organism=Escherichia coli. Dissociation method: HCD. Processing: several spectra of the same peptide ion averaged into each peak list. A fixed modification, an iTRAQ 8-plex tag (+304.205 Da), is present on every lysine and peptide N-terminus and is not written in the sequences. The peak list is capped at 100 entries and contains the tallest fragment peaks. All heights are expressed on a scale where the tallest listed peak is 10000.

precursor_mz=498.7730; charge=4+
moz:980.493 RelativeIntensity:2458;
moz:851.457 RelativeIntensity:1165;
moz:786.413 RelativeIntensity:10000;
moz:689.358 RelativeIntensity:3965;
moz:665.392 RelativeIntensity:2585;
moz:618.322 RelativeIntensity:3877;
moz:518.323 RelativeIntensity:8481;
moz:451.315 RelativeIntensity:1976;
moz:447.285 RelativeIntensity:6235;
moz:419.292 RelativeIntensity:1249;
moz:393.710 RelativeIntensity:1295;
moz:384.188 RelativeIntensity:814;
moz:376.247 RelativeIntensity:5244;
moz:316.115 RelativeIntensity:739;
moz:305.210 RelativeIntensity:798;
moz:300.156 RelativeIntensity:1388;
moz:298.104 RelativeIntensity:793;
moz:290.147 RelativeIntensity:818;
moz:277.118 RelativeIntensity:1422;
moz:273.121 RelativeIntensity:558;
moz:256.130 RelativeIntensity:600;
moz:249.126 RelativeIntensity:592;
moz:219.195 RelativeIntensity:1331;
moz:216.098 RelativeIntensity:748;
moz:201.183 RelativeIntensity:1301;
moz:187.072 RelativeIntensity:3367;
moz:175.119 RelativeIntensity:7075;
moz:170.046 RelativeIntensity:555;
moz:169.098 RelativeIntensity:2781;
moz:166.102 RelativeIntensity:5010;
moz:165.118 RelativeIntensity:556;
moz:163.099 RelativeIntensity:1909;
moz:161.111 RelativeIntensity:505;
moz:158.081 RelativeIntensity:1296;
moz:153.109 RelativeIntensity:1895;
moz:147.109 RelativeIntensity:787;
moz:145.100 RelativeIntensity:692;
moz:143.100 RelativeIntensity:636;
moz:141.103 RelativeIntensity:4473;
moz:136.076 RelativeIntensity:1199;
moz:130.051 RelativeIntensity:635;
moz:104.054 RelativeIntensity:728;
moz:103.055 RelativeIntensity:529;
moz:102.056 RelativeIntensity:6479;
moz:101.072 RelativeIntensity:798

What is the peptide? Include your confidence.
AAAFEGELIPASQIDR
Chance of being right: 0.99

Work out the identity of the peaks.
175.119 [y1]; 290.147 [y2]; 618.322 [y5]; 689.358 [y6]; 786.413 [y7]; 393.710 [y7²⁺]; 376.247 [b1]; 447.285 [b2]; 518.323 [b3]; 665.392 [b4]; 851.457 [b6]; 980.493 [b7]; 273.121 [y2-NH3]; 419.292 [a2]; 141.103 [int(PA-CO)]; 169.098 [int(PA)]; 187.072 [int(EG)]; 216.098 [int(SQ)]; 249.126 [int(FE-CO)]; 256.130 [int(PAS)]; 277.118 [int(FE)]; 298.104 [int(EGE-H2O)]; 300.156 [int(GEL)]; 316.115 [int(EGE)]; 384.188 [int(PASQ)]; 101.072 [immonium Q]; 102.056 [immonium E]; 305.210 [whole tag]

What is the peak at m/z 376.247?
The signal at m/z 376.247 is annotated b1: the first residue (A), charge 1+.

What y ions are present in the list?
y1, y2, y5, y6 and y7.

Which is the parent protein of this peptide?
Large ribosomal subunit protein uL10 (rplJ, P0A7J3), residues 110 to 125.

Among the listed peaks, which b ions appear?
b1, b2, b3, b4, b6 and b7.